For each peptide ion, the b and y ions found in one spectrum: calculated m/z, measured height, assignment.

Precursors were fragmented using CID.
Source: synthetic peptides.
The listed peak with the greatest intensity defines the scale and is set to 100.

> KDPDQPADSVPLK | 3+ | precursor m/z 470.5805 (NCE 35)
    147.113=2 = y(1)
    228.663=2 = y(4)++
    244.129=7 = b(2)
    260.197=2 = y(2)
    272.179=1 = y(5)++
    292.637=20 = b(5)++
    329.692=4 = y(6)++
    341.182=63 = b(3)
    357.250=23 = y(3)
    365.211=1 = y(7)++
    376.682=69 = b(7)++
    413.737=100 = y(8)++
    434.196=21 = b(8)++
    456.209=17 = b(4)
    477.712=2 = b(9)++
    527.246=14 = b(10)++
    535.280=1 = y(10)++
    543.350=19 = y(5)
    575.772=23 = b(11)++
    583.806=5 = y(11)++
    584.267=77 = b(5)
    632.314=4 = b(12)++
    641.320=11 = y(12)++
    658.377=93 = y(6)
    729.414=11 = y(7)
    752.357=3 = b(7)
    826.467=23 = y(8)

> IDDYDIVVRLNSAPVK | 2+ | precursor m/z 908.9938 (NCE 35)
    343.234=19 = y(3)
    344.145=6 = b(3)
    414.271=5 = y(4)
    442.769=1 = y(8)++
    492.303=1 = y(9)++
    501.303=4 = y(5)
    507.209=3 = b(4)
    541.838=2 = y(10)++
    545.282=1 = b(9)++
    598.380=33 = y(11)++
    615.346=7 = y(6)
    622.235=9 = b(5)
    655.893=3 = y(12)++
    702.362=1 = b(12)++
    728.430=10 = y(7)
    735.320=4 = b(6)
    737.425=63 = y(13)++
    786.407=7 = b(14)++
    794.938=100 = y(14)++
    834.388=5 = b(7)
    835.941=4 = b(15)++
    852.452=9 = y(15)++
    884.531=17 = y(8)
    933.456=1 = b(8)
    983.600=16 = y(9)
    1082.668=20 = y(10)
    1089.557=9 = b(9)
    1195.752=13 = y(11)
    1202.642=6 = b(10)
    1310.779=5 = y(12)
    1316.684=8 = b(11)
    1403.717=7 = b(12)
    1474.754=46 = b(13)
    1670.875=10 = b(15)

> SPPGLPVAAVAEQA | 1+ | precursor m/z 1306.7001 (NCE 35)
    452.250=2 = b(5)
    588.299=3 = y(6)
    648.372=19 = b(7)
    659.336=5 = y(7)
    719.409=12 = b(8)
    758.404=2 = y(8)
    790.446=21 = b(9)
    855.457=62 = y(9)
    889.514=80 = b(10)
    960.551=40 = b(11)
    968.541=4 = y(10)
    1025.563=4 = y(11)
    1089.594=66 = b(12)
    1122.615=98 = y(12)
    1217.652=100 = b(13)
    1219.668=16 = y(13)

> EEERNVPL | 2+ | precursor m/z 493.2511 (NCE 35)
    229.155=100 = y(2)
    328.223=1 = y(3)
    379.177=2 = b(6)++
    427.704=10 = b(7)++
    428.730=4 = y(7)++
    598.367=2 = y(5)
    727.410=3 = y(6)
    757.348=65 = b(6)

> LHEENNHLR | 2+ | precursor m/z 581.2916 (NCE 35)
    175.119=3 = y(1)
    251.150=45 = b(2)
    288.203=5 = y(2)
    380.193=16 = b(3)
    391.699=2 = y(6)++
    425.262=8 = y(3)
    437.694=3 = b(7)++
    456.220=5 = y(7)++
    494.236=2 = b(8)++
    509.235=10 = b(4)
    524.750=78 = y(8)++
    539.305=8 = y(4)
    623.278=3 = b(5)
    653.348=12 = y(5)
    737.321=5 = b(6)
    782.390=27 = y(6)
    874.380=8 = b(7)
    911.433=100 = y(7)
    987.464=10 = b(8)
    1048.492=1 = y(8)

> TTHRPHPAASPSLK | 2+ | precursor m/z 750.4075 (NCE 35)
    337.198=5 = y(7)++
    340.162=10 = b(3)
    347.229=10 = y(3)
    444.282=67 = y(4)
    449.736=33 = b(8)++
    454.253=5 = y(9)++
    485.254=24 = b(9)++
    496.263=48 = b(4)
    502.780=10 = y(10)++
    528.770=29 = b(10)++
    531.314=33 = y(5)
    577.297=24 = b(11)++
    580.830=24 = y(11)++
    593.315=14 = b(5)
    602.351=24 = y(6)
    620.813=29 = b(12)++
    649.360=48 = y(12)++
    673.388=14 = y(7)
    677.355=100 = b(13)++
    699.884=29 = y(13)++
    730.374=95 = b(6)
    770.441=48 = y(8)
    827.427=10 = b(7)
    898.464=33 = b(8)
    907.500=14 = y(9)
    969.501=52 = b(9)
    1004.552=81 = y(10)
    1056.533=57 = b(10)
    1153.586=14 = b(11)
    1160.653=19 = y(11)
    1297.712=14 = y(12)
    1353.702=38 = b(13)

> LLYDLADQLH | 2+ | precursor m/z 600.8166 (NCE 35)
    227.175=26 = b(2)
    269.161=3 = y(2)
    390.239=9 = b(3)
    397.219=6 = y(3)
    487.733=38 = y(8)++
    505.266=20 = b(4)
    512.246=44 = y(4)
    544.275=4 = y(9)++
    583.283=61 = y(5)
    618.350=17 = b(5)
    689.387=23 = b(6)
    696.367=21 = y(6)
    804.414=6 = b(7)
    811.394=33 = y(7)
    932.472=3 = b(8)
    974.458=100 = y(8)
    1045.556=7 = b(9)
    1087.542=3 = y(9)

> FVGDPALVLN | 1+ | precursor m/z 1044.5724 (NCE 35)
    458.297=1 = y(4)
    587.282=4 = b(6)
    626.387=16 = y(6)
    700.366=26 = b(7)
    741.414=3 = y(7)
    798.436=7 = y(8)
    799.435=100 = b(8)
    897.504=1 = y(9)
    912.519=89 = b(9)

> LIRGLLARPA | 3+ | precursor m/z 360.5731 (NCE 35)
    187.108=5 = y(2)
    207.627=6 = y(4)++
    227.175=6 = b(2)
    264.169=42 = y(5)++
    277.195=16 = b(5)++
    320.711=6 = y(6)++
    333.737=35 = b(6)++
    343.209=23 = y(3)
    383.277=2 = b(3)
    414.246=100 = y(4)
    427.272=48 = y(8)++
    440.298=8 = b(4)
    447.306=8 = b(8)++
    483.814=35 = y(9)++
    495.832=1 = b(9)++
    527.330=23 = y(5)
    553.382=46 = b(5)
    666.466=4 = b(6)

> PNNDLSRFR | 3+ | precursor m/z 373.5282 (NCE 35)
    212.103=5 = b(2)
    283.164=2 = y(4)++
    322.187=1 = y(2)
    339.706=41 = y(5)++
    397.219=4 = y(6)++
    441.173=12 = b(4)
    454.241=24 = y(7)++
    511.262=100 = y(8)++

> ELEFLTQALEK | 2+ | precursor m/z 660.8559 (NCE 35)
    243.134=4 = b(2)
    276.155=10 = y(2)
    372.177=8 = b(3)
    389.239=9 = y(3)
    460.277=22 = y(4)
    475.271=5 = y(8)++
    519.245=5 = b(4)
    539.793=7 = y(9)++
    588.335=30 = y(5)
    596.335=2 = y(10)++
    632.329=16 = b(5)
    689.383=100 = y(6)
    733.377=6 = b(6)
    802.467=45 = y(7)
    861.435=5 = b(7)
    932.472=6 = b(8)
    949.535=38 = y(8)
    1045.556=8 = b(9)
    1078.578=18 = y(9)
    1174.599=6 = b(10)